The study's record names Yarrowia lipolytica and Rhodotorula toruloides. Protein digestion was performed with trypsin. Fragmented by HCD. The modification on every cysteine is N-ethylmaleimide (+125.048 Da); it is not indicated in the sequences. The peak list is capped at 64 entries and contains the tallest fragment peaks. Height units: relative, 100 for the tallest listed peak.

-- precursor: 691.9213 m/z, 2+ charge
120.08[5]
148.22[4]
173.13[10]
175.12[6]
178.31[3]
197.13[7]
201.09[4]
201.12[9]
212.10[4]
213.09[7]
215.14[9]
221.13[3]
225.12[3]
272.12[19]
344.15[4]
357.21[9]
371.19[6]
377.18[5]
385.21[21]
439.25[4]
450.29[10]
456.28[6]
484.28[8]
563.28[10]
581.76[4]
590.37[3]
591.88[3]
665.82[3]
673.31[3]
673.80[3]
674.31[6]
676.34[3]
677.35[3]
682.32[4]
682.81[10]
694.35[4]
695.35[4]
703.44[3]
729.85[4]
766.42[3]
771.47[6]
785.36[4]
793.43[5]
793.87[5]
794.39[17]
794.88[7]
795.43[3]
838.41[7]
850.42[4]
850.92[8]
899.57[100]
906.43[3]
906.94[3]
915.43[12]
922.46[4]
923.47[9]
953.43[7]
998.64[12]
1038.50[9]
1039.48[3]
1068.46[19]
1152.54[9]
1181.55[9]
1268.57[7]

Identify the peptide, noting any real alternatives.
AEALVPVISSLRK
Probability correct: 99%

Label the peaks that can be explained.
b2 (201.09), b3 (272.12), a4 (357.21), b4 (385.21), y8++ (450.29), a5 (456.28), b5 (484.28), y5 (590.37), y11++ (591.88), y6 (703.44), y8 (899.57), y9 (998.64)

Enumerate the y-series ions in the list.
y5, y6, y8, y9 and y11.